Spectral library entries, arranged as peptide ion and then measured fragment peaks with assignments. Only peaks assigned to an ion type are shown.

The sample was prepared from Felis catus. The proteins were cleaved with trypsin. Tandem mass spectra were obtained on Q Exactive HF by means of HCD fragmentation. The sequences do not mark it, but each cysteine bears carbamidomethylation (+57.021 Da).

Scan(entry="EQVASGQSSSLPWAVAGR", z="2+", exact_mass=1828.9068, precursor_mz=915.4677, data=[(175.1192, 443, "y1+"), (216.0981, 958, "ASG internal"), (240.0986, 701, "b2-H2O+"), (255.1081, 201, "SGQ-H2O internal"), (258.1093, 792, "b2+"), (273.1194, 426, "SGQ internal"), (285.1197, 602, "QSS-H2O internal"), (303.1313, 334, "QSS internal"), (303.1773, 512, "y3+"), (339.1666, 656, "b3-H2O+"), (357.1776, 415, "b3+"), (402.2469, 227, "y4+"), (410.2012, 189, "b4-H2O+"), (473.2813, 195, "y5+"), (756.4202, 999, "y7+"), (956.5208, 213, "y9+"), (1043.5718, 292, "y10+"), (1130.5920, 644, "y11+"), (1315.6790, 504, "y13+"), (1402.7078, 669, "y14+"), (1473.7451, 465, "y15+")])
Est. probability: 99%

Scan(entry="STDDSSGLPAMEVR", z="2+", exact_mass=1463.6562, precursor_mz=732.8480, data=[(102.0556, 60, "immonium E"), (161.0923, 125, "a2+"), (171.0763, 113, "b2-H2O+"), (175.1194, 336, "y1+"), (189.0877, 129, "b2+"), (258.1451, 60, "SGL internal"), (274.1873, 234, "y2+"), (286.1066, 69, "b3-H2O+"), (429.1817, 74, "PAME internal"), (488.1555, 68, "b5-H2O+"), (685.3315, 107, "y6-NH3+"), (702.3611, 999, "y6+"), (872.4633, 358, "y8+"), (959.4955, 288, "y9+"), (1046.5225, 231, "y10+"), (1276.5779, 75, "y12+")])
Est. probability: 90%

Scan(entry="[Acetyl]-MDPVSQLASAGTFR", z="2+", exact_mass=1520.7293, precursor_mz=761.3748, data=[(120.0815, 37, "immonium F"), (146.0636, 139, "a1+"), (158.0926, 54, "y1-NH3+"), (169.1338, 883, "PV-CO internal"), (174.0585, 231, "b1+"), (175.1192, 272, "y1+"), (185.0924, 160, "DP-CO internal"), (187.1072, 46, "VS internal"), (197.1288, 376, "PV internal"), (213.0871, 198, "DP internal"), (216.0980, 171, "SQ internal"), (242.1503, 31, "QL internal"), (266.1501, 186, "PVS-H2O internal"), (284.1608, 412, "PVS internal"), (289.0855, 148, "b2+"), (305.1600, 76, "y2-NH3+"), (312.1559, 175, "DPV internal"), (322.1881, 103, "y2+"), (329.1818, 76, "SQL internal"), (358.1443, 47, "a3+"), (386.1386, 498, "b3+"), (399.1868, 59, "DPVS internal"), (406.2092, 29, "y3-NH3+"), (412.2197, 204, "PVSQ internal"), (423.2346, 67, "y3+"), (457.2103, 97, "a4+"), (463.2321, 36, "y4-NH3+"), (480.2572, 232, "y4+"), (485.2069, 185, "b4+"), (525.3042, 56, "PVSQL internal"), (551.2943, 198, "y5+"), (554.2291, 43, "b5-H2O+"), (572.2424, 50, "b5+"), (617.3359, 45, "y12++"), (621.3048, 33, "y6-NH3+"), (638.3263, 506, "y6+"), (691.3509, 37, "y7-H2O+"), (692.3365, 33, "y7-NH3+"), (709.3633, 858, "y7+"), (804.4302, 32, "y8-H2O+"), (813.3844, 53, "b7+"), (822.4481, 548, "y8+"), (932.4929, 40, "y9-H2O+"), (933.4827, 62, "y9-NH3+"), (950.5066, 299, "y9+"), (1019.5273, 67, "y10-H2O+"), (1020.5143, 86, "y10-NH3+"), (1037.5382, 999, "y10+"), (1136.6056, 133, "y11+"), (1233.6627, 142, "y12+")])
Est. probability: 99%

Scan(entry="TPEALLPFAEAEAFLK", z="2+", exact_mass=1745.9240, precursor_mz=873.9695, data=[(120.0810, 694, "immonium F"), (129.1026, 640, "y1-H2O+"), (130.0865, 379, "y1-NH3+"), (147.1130, 314, "y1+"), (171.1130, 279, "a2+"), (199.1084, 594, "b2+"), (298.1407, 791, "PEA internal"), (300.1558, 209, "a3+"), (316.1662, 272, "PFA internal"), (328.1499, 358, "b3+"), (371.1949, 264, "a4+"), (381.1769, 239, "b4-H2O+"), (399.1883, 827, "b4+"), (411.2252, 378, "PEAL internal"), (445.2087, 360, "PFAE internal"), (478.3039, 304, "y4+"), (484.2772, 345, "a5+"), (494.2607, 384, "b5-H2O+"), (512.2714, 547, "b5+"), (516.2455, 252, "PFAEA internal"), (607.3448, 258, "y5+"), (645.2856, 229, "PFAEAE internal"), (1122.5814, 999, "y10+"), (1235.6627, 206, "y11+")])
Est. probability: 99%

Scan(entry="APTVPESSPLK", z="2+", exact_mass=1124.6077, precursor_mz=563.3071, data=[(84.0451, 279, "immonium E-H2O"), (84.0815, 203, "immonium K-NH3"), (86.0971, 999, "immonium L/I"), (129.1024, 544, "y1-H2O+"), (130.0865, 179, "y1-NH3+"), (141.1023, 175, "a2+"), (147.1129, 342, "y1+"), (169.0971, 217, "b2+"), (252.1351, 114, "b3-H2O+"), (270.1445, 128, "b3+"), (357.2524, 100, "y3+"), (757.4101, 302, "y7+")])
Est. probability: 99%

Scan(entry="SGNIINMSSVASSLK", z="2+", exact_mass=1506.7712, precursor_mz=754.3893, data=[(129.1025, 613, "y1-H2O+"), (130.0865, 145, "y1-NH3+"), (145.0613, 201, "b2+"), (147.1133, 304, "y1+"), (231.1091, 52, "a3+"), (259.1041, 999, "b3+"), (260.1959, 102, "y2+"), (285.1554, 53, "GNI internal"), (344.1934, 375, "a4+"), (347.2310, 88, "y3+"), (372.1882, 309, "b4+"), (434.2599, 161, "y4+"), (505.3005, 209, "y5+"), (691.3951, 124, "y7+"), (778.4321, 201, "y8+"), (909.4775, 139, "y9+"), (1023.5207, 469, "y10+"), (1136.5966, 282, "y11+")])
Est. probability: 99%